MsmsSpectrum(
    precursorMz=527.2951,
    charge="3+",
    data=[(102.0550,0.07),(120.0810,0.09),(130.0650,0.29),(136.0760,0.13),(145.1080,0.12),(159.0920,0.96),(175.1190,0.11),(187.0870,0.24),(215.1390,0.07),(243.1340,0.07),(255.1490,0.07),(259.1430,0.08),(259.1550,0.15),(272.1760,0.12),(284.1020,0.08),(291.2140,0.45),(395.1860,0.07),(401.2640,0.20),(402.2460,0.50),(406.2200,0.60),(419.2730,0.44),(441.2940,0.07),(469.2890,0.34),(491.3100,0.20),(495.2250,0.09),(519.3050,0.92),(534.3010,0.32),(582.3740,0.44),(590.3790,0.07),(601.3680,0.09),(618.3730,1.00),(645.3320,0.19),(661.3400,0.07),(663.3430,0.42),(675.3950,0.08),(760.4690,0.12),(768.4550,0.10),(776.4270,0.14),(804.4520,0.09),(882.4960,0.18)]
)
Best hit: [+144.1021]-NFIVWLEDQK[+144.1021]
Assignment confidence: 99%
Not ruled out: -
Modified residues: an iTRAQ 4-plex tag on the N-terminus and an iTRAQ 4-plex tag on K10
Molecular formula: C69[13C]6H114N16[15N]2O19
Calculated mass: 1578.8650 Da
Bonds covered: 9 of 9
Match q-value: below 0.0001
Source protein: RNA transcription, translation and transport factor protein (RTRAF, Q9CQE8)
Measured neutral mass: 1578.863 Da
Order not fixed by the main ion series: none
Matched peaks: immonium E at 102.0550 | immonium F at 120.0810 | tag ion at 145.1080 | immonium W at 159.0920 | internal-LE-CO at 215.1390 | internal-LE at 243.1340 | y3-NH3 2+ at 259.1430 | b1 at 259.1550 | y1 at 291.2140 | y2-H2O at 401.2640 | y2-NH3 at 402.2460 | b2 at 406.2200 | y2 at 419.2730 | a3 at 491.3100 | b3 at 519.3050 | y3 at 534.3010 | a4 at 590.3790 | b4 at 618.3730 | y4-H2O at 645.3320 | y4 at 663.3430 | y5 at 776.4270 | b5 at 804.4520

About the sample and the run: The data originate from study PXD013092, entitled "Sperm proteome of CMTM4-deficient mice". The sample under study is from Mus musculus. Sample conditions: material: sperm; itraq mix: Cmtm4 knockout and wild type. Enzyme used for proteolysis: trypsin. Spectra from Q Exactive.